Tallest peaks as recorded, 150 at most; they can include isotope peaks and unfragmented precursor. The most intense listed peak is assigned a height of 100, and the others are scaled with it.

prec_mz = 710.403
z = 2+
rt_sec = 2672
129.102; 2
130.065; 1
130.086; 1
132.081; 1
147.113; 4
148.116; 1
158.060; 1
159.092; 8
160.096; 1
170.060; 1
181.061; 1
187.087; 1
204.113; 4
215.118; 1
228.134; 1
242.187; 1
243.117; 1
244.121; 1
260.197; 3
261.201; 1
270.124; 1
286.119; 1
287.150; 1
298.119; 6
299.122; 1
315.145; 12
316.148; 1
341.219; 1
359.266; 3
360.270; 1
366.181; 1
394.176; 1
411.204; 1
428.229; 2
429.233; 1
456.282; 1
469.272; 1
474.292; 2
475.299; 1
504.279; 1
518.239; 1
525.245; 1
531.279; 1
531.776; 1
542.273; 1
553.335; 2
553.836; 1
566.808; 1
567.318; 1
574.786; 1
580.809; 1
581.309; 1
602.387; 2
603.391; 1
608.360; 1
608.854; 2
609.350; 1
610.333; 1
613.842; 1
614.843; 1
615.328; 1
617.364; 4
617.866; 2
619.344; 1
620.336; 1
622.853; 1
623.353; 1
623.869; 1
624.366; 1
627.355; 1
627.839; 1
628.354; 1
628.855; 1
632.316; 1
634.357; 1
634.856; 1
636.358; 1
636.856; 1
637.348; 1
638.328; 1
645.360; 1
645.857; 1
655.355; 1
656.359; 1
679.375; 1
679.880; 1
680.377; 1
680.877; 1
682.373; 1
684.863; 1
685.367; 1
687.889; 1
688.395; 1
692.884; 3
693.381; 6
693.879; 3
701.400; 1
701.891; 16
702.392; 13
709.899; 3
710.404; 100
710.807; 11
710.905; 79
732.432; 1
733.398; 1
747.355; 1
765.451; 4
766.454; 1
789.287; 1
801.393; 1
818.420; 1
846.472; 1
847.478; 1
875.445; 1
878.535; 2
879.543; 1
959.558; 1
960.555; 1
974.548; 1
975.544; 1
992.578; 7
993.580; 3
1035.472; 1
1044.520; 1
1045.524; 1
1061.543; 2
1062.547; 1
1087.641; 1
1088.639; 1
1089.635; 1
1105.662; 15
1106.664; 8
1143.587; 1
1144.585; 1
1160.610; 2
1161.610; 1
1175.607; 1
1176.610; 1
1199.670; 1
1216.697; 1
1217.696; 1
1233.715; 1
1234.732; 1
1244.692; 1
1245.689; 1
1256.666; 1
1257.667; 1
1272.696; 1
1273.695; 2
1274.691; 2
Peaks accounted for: 147.113 y1; 260.197 y2; 359.266 y3; 474.292 y4; 602.387 y5; 765.451 y6; 878.535 y7; 992.578 y8; 1105.662 y9; 553.335 y9++; 1233.715 y10; 617.364 y10++; 315.145 b2; 428.229 b3; 542.273 b4; 655.355 b5; 818.420 b6; 1061.543 b8; 531.279 b8++; 1160.610 b9; 580.809 b9++; 1273.695 b10; 637.348 b10++; 129.102 y1-H2O; 130.086 y1-NH3; 242.187 y2-H2O; 456.282 y4-H2O; 975.544 y8-NH3; 1088.639 y9-NH3; 1216.697 y10-NH3; 608.360 y10-H2O++; 608.854 y10-NH3++; 298.119 b2-NH3; 411.204 b3-NH3; 525.245 b4-NH3; 638.328 b5-NH3; 801.393 b6-NH3; 1044.520 b8-NH3; 1143.587 b9-NH3; 1256.666 b10-NH3; 287.150 a2; 701.400 precursor-H2O++; 701.891 precursor-NH3++; 710.404 precursor++; 228.134 int LN; 341.219 int LNL; 504.279 int LNLY; 159.092 imm W; 148.116 y1 iso1; 160.096 imm W iso1; 261.201 y2 iso1; 299.122 b2-NH3 iso1; 316.148 b2 iso1; 360.270 y3 iso1; 429.233 b3 iso1; 475.299 y4 iso1; 531.776 b8++ iso1; 553.836 y9++ iso1; 581.309 b9++ iso1; 603.391 y5 iso1; 617.866 y10++ iso1; 656.359 b5 iso1; 702.392 precursor-NH3++ iso1; 710.905 precursor++ iso1; 766.454 y6 iso1; 879.543 y7 iso1; 993.580 y8 iso1; 1045.524 b8-NH3 iso1; 1062.547 b8 iso1; 1089.635 y9-NH3 iso1; 1106.664 y9 iso1; 1144.585 b9-NH3 iso1; 1161.610 b9 iso1; 1217.696 y10-NH3 iso1; 1257.667 b10-NH3 iso1; 1274.691 b10 iso1
Sequence: WQLNLYKDVLK, 99%
Formula: C68H106N16O17
Bond coverage: 10 of 10
Neutral mass: 1418.791 Da
Order not shown by the fragments: none

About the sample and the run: Recorded for this sample: run type: standard. Spectra were acquired by HCD fragmentation. Source: synthetic peptides.